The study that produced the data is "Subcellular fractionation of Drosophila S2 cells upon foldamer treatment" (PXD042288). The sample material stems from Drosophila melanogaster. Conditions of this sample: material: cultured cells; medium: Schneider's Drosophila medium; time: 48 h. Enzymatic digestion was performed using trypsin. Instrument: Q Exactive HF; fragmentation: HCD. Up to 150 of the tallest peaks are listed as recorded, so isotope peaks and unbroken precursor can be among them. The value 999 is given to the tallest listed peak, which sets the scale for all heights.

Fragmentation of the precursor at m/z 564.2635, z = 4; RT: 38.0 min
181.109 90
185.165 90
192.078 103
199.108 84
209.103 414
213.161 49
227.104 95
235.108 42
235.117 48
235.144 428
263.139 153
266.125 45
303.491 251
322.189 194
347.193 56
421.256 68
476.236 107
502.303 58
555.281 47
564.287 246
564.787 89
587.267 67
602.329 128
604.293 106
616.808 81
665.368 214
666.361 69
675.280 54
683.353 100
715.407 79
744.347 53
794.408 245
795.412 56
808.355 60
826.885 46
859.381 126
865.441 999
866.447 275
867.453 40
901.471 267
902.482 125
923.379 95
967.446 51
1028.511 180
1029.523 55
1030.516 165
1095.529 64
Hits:
* AHLVFDFHQHVDGM(+15.99)QEAEK	0.99
Mods: oxidation on M14; Formula: C99H144N28O31S; Monoisotopic mass: 2253.0273 Da; Precursor mass error: -1.1 ppm; Bonds covered: 11 of 18; Order not shown by the fragments: A1-H2, F5-D6, F7-Q9, G13-M14, A17-K19
Ion assignments: 181.109 = a2, 209.103 = b2, 322.189 = b3, 347.193 = y3, 421.256 = b4, 476.236 = y4, 587.267 = y5-17, 604.293 = y5, 616.808 = b10^2+, 683.353 = b6, 808.355 = y7, 859.381 = y8-64, 923.379 = y8, 1095.529 = b9